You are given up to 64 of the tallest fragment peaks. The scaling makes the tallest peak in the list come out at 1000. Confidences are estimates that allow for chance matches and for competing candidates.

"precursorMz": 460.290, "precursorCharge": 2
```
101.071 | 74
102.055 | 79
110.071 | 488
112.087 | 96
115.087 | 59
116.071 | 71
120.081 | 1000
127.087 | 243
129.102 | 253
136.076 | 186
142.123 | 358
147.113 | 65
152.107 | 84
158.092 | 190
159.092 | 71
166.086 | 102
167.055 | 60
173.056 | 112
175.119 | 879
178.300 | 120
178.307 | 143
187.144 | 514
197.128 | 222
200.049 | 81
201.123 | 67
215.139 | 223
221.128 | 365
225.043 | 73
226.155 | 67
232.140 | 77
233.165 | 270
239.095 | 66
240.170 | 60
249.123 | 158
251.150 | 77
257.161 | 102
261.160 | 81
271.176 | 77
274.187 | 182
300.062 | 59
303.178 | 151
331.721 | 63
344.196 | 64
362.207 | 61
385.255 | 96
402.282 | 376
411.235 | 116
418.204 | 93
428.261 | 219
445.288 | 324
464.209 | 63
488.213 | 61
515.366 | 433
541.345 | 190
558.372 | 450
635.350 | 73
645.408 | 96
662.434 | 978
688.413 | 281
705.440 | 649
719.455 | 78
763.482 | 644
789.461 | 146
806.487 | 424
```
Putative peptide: ITFIK(+43.01)VR (confidence 0.90)
Molecular formula: C43H74N12O10
Calculated mass: 918.5651 Da
Bond coverage: 6 of 6
Species: Scylla paramamosain
Precursor neutral mass: 918.565 Da
Ions assigned: 112.087 imm(R-NH3), 120.081 imm(F), 158.092 y1-NH3, 175.119 y1, 187.144 a2, 197.128 b2-H2O, 215.139 b2, 221.128 TF-CO internal, 233.165 FI-CO internal, 249.123 TF internal, 257.161 y2-NH3, 261.160 FI internal, 271.176 y4-NH3 2+, 274.187 y2, 344.196 b3-H2O, 362.207 b3, 428.261 y3-NH3, 445.288 y3, 541.345 y4-NH3, 558.372 y4, 688.413 y5-NH3, 705.440 y5, 789.461 y6-NH3, 806.487 y6

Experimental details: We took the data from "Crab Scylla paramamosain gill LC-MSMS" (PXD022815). The sample was prepared from Scylla paramamosain. Digestion of the proteins employed trypsin. Instrument = Orbitrap Fusion Lumos; fragmentation = HCD.